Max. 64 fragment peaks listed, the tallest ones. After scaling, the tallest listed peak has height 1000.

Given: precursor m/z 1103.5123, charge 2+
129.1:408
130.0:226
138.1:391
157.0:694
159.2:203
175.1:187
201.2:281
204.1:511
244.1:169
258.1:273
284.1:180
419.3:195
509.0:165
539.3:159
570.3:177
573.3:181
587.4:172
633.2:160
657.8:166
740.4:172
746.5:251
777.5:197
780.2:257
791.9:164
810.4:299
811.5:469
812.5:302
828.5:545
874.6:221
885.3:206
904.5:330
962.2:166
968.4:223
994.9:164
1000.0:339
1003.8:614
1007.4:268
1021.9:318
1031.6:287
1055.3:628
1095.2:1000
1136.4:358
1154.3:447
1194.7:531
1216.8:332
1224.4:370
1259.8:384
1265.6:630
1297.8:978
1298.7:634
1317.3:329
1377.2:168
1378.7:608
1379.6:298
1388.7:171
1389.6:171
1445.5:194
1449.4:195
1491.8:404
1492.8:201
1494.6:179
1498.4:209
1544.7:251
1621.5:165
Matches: {"AEEQEKLLEESNMELEER": 0.99}
PTMs: none; Formula: C90H148N24O38S; Calculated mass: 2205.0107 Da; Precursor mass error: -0.3 ppm; Bond coverage: 8 of 17; Source protein: Kinesin-like protein KIF3A (Kif3a, P28741); Species: Mus musculus; Neutral mass: 2205.010 Da; Residues the ladder does not order: A1-E2, E3-E5, S11-E17
Annotated peaks:
* 175.1 = y1
* 1007.4 = y8
* 1136.4 = y9
* 1265.6 = y10
* 1378.7 = y11
* 1491.8 = y12
* 746.5 = y12(2+)
* 1003.8 = y16(2+)
* 201.2 = b2
* 587.4 = b5
* 828.5 = b7
* 570.3 = b5-NH3
* 811.5 = b7-NH3
* 810.4 = b7-H2O or y13(2+)
* 812.5 = b7-NH3 iso1
* 1379.6 = y11 iso1
* 1492.8 = y12 iso1

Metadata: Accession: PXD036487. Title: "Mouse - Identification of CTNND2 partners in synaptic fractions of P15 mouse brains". The sample material stems from Mus musculus. The study seeks binding partners of the synaptic protein CTNND2 (delta-catenin) in developing synapses. Synaptic membrane fractions from postnatal day 15 mouse brains were immunoprecipitated with an anti-CTNND2 antibody or control rabbit IgG, and the bound proteins were identified by LC-MS/MS. Experimental condition: strain: Swiss; material: brain synaptic membrane fraction; time: postnatal day 15. Digested with trypsin. Instrument: Orbitrap Fusion; fragmentation: HCD. The fragment scans are low resolution (about ±0.5 m/z).